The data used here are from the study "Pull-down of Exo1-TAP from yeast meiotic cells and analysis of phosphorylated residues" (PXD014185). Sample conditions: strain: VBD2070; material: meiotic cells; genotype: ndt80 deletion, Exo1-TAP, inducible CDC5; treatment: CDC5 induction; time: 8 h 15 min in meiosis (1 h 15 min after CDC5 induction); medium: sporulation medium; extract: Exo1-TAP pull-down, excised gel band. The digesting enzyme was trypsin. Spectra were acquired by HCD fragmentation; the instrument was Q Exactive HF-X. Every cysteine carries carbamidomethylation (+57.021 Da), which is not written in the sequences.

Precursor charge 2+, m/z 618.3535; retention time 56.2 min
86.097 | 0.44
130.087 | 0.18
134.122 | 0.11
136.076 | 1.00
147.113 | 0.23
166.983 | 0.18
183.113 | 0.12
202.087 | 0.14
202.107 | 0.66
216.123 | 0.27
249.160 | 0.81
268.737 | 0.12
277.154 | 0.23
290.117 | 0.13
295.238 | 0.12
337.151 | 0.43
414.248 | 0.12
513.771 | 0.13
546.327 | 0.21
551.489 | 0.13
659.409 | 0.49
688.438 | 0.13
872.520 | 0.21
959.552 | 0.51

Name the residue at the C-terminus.
Lysine (K)

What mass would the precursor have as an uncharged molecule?
It is 1234.692 Da, since (m/z − 1.00728) × 2 gives that value.

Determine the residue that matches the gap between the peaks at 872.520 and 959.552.
The two peaks differ by 87.032; this matches serine (S), residue mass 87.032.

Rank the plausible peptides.
1) YLSNVLASQIK (prob. 99%)

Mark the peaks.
[(86.097, "immonium L/I"), (130.087, "y(1)-NH3"), (136.076, "immonium Y"), (147.113, "y(1)"), (249.160, "a(2)"), (277.154, "b(2)"), (546.327, "y(5)"), (659.409, "y(6)"), (872.520, "y(8)"), (959.552, "y(9)")]

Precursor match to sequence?
The expected m/z is 618.3533, making the error +0.3 ppm.

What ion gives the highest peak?
Ion immonium Y is the peak at m/z 136.076: the immonium ion of tyrosine.

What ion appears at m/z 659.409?
m/z 659.409 is y(6): the last 6 residues (LASQIK), charge 1+.